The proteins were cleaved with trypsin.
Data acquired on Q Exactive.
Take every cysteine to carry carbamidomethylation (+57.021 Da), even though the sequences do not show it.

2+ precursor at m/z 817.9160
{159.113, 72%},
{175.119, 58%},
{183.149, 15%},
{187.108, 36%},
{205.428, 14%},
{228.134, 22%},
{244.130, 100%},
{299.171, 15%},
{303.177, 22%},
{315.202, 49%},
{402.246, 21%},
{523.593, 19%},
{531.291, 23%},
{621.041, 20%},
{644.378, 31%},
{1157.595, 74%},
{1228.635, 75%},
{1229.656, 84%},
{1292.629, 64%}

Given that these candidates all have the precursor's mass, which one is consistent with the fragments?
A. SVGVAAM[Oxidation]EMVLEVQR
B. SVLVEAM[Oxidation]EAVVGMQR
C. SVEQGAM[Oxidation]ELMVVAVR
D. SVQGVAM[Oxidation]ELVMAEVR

A (SVGVAAM[Oxidation]EMVLEVQR).

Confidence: strong, 85%
Other candidates: SVGVAAMEM[Oxidation]VLEVQR, very weak, 15%
Annotation (best match): y1 +R = 175.119; y2 +Q = 303.177; y3 +V = 402.246; y4 +E = 531.291; y5 +L = 644.378; y11 = 1292.629; b2 +SV = 187.108; b3 +G = 244.130; y10-CH4SO = 1157.595; y11-CH4SO = 1228.635; a2 = 159.113; internal VQ = 228.134; internal GVAA = 299.171